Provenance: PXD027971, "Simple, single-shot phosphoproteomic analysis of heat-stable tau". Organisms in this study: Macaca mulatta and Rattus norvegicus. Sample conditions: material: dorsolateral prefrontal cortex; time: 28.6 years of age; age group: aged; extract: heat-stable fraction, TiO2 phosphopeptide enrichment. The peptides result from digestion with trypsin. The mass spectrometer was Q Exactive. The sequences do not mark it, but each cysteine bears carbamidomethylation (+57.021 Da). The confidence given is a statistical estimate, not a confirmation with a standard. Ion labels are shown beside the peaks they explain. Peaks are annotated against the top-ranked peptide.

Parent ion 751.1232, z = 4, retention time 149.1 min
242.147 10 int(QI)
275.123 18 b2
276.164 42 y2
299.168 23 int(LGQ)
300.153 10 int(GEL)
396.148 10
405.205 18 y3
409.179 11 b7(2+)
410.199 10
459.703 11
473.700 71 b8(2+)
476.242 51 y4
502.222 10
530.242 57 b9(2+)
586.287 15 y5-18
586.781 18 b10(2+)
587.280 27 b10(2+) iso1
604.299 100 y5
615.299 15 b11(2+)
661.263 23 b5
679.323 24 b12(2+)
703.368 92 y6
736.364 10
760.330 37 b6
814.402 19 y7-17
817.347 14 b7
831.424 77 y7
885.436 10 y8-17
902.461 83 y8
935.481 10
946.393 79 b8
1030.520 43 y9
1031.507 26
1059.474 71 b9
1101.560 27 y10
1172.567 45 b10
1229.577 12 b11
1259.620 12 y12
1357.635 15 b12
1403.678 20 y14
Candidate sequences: {"HHQEEVGELLGQIQGSSAAQAQVQAETR": "99%"}
PTMs: none; Error: -0.4 ppm; Matched intensity: 93%; Cleavages seen: 20 of 27; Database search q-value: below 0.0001; Observed mass: 3000.464 Da